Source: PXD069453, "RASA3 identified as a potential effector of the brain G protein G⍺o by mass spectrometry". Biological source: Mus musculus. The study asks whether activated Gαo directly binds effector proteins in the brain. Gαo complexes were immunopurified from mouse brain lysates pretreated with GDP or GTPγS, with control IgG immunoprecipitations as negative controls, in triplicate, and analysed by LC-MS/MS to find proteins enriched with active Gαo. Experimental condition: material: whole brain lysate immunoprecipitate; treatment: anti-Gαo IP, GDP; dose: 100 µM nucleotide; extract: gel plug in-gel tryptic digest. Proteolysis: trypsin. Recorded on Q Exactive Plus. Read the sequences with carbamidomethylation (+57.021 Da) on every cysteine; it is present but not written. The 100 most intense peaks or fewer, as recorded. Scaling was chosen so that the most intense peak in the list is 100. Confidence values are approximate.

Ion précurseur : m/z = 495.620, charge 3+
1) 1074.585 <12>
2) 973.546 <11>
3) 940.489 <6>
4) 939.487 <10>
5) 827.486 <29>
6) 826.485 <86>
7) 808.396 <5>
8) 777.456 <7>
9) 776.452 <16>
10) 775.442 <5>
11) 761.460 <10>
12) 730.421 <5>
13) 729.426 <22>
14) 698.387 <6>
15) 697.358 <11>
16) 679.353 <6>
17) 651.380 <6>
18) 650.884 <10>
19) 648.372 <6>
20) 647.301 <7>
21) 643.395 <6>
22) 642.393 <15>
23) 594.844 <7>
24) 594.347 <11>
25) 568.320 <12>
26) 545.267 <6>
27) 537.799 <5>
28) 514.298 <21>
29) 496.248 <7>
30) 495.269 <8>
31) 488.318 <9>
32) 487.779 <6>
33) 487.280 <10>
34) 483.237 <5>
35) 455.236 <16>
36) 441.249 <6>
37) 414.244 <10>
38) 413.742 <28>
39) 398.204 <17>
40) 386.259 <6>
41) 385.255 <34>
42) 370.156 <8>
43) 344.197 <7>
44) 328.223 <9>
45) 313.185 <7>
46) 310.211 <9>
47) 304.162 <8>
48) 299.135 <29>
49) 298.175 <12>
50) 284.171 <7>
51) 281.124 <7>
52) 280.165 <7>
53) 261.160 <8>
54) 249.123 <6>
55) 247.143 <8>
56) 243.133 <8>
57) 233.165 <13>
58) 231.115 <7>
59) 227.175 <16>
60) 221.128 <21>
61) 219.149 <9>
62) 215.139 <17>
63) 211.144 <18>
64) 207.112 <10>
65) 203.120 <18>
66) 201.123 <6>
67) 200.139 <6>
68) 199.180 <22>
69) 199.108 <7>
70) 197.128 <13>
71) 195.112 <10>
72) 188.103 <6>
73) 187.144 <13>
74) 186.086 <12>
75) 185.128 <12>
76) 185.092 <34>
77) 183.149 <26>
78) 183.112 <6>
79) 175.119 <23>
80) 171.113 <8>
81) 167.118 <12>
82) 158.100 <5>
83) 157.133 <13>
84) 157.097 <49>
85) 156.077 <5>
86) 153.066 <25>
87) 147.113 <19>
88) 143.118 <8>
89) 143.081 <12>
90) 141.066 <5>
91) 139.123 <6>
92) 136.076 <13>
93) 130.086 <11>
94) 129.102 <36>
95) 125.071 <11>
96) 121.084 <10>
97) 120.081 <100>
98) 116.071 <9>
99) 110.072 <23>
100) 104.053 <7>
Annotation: 120.081 is imm. F, 121.084 is imm. F M+1, 157.097 is a2, 158.100 is a2 M+1, 175.119 is y1, 185.092 is b2, 280.165 is b3-H2O, 298.175 is b3, 310.211 is int LLT-H2O, 313.185 is y5-NH3 2+, 328.223 is int LLT, 385.255 is y3, 386.259 is y3 M+1, 413.742 is y7 2+, 414.244 is y7 2+ M+1, 487.280 is y8 2+, 487.779 is y8 2+ M+1, 514.298 is y4, 537.799 is y9 2+, 594.347 is y10 2+, 594.844 is y10 2+ M+1, 642.393 is y5, 643.395 is y5 M+1, 650.884 is y11 2+, 651.380 is y11 2+ M+1, 729.426 is y6, 826.485 is y7, 827.486 is y7 M+1, 973.546 is y8, 1074.585 is y9
Shortlist:
1. SPLLTFPSKEPLR (0.99)
Modified residues: none
Theoretical neutral mass: 1483.8399 Da
Share of listed intensity explained: 44%
Cleavages seen: 10 of 12
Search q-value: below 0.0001
Protein's organism: Mus musculus
Observed mass: 1483.838 Da
Order not shown by the fragments: S1-P2, P11-L12